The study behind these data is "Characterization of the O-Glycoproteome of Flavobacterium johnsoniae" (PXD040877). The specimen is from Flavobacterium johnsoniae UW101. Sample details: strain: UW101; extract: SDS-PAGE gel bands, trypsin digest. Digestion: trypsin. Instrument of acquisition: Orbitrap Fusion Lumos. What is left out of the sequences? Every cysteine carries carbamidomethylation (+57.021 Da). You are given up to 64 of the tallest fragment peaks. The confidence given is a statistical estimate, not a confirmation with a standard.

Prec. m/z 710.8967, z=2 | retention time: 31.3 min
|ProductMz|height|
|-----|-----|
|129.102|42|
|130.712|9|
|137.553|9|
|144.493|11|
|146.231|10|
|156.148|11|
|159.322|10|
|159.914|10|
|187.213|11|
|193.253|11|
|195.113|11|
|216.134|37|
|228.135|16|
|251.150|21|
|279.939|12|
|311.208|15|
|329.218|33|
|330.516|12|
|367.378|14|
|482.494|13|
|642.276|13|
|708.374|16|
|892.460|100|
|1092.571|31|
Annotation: y1-H2O = 129.102 | b2 = 216.134 | b3-H2O = 311.208 | b3 = 329.218 | y6 = 708.374 | y8 = 892.460 | y10 = 1092.571
Top hit: SKISIPSPMYAVK - 90%
Elemental formula: C65H109N15O18S; Precursor mass error: -0.5 ppm; Share of listed intensity explained: 57%; Backbone bonds with an ion: 4 of 12; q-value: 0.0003; Protein match: VWFA domain-containing protein (Fjoh_2058, A5FI82); Location: 1376-1388; Taxon: Flavobacterium johnsoniae; Precursor neutral mass: 1419.779 Da; Order not shown by the fragments: S1-K2, S4-I5, P6-S7, P8-K13